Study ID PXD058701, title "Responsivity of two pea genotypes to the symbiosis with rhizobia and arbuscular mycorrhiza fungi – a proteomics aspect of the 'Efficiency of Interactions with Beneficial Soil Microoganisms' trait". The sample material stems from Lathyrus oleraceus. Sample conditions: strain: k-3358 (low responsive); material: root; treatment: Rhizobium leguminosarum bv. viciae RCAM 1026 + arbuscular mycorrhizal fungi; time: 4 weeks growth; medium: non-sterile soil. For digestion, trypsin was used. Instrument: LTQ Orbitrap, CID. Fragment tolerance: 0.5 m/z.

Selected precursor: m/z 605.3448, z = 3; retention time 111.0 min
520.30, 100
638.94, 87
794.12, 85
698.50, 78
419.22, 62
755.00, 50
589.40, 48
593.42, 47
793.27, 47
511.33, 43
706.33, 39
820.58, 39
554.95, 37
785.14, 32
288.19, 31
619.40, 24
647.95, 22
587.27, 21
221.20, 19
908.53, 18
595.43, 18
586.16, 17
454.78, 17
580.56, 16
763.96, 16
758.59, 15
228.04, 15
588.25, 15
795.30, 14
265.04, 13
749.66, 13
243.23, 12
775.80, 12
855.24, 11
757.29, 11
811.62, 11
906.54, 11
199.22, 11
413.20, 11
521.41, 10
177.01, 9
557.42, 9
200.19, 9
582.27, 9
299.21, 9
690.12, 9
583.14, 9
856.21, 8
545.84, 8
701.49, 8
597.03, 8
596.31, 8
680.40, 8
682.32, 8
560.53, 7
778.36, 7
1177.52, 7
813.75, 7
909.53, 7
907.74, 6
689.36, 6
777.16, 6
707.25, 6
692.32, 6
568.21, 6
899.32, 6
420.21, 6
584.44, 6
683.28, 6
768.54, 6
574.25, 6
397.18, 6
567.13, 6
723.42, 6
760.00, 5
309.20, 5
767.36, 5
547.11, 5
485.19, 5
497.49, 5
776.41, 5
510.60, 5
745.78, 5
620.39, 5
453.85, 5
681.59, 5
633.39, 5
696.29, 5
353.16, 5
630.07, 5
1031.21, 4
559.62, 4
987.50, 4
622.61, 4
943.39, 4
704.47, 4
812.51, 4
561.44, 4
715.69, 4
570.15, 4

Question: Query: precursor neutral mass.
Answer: First m/z − 1.00728, then × 3: 1813.013 Da.

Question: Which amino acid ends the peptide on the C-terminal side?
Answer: It is arginine (R).

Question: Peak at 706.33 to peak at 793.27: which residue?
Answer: The two peaks differ by 86.94; this matches serine (S), residue mass 87.03.

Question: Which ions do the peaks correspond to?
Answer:
228.04,b2
288.19,y2
299.21,b3
397.18,y7++
413.20,b4
419.22,y3
420.21,y3 M+1
453.85,y8++
454.78,b9++
511.33,b10++
520.30,y4
521.41,y4 M+1
545.84,b11-H2O++
554.95,b11++
589.40,b12-H2O++
619.40,y5
620.39,y5 M+1
638.94,b13-H2O++
647.95,b13++
682.32,b7
698.50,b14++
701.49,y13++
706.33,y6
707.25,y6 M+1
755.00,b15-H2O++
758.59,y14++
763.96,b15++
776.41,y7-NH3
778.36,b8-NH3
793.27,y7
794.12,y15++
811.62,b16-H2O++
820.58,b16++
906.54,y8
907.74,y8 M+1
908.53,b9
909.53,b9 M+1

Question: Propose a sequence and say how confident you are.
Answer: NLANPTALLLSSVTMLR
Reliability: 99%

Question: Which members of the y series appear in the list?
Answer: y2, y3, y4, y5, y6, y7, y8, y13, y14 and y15.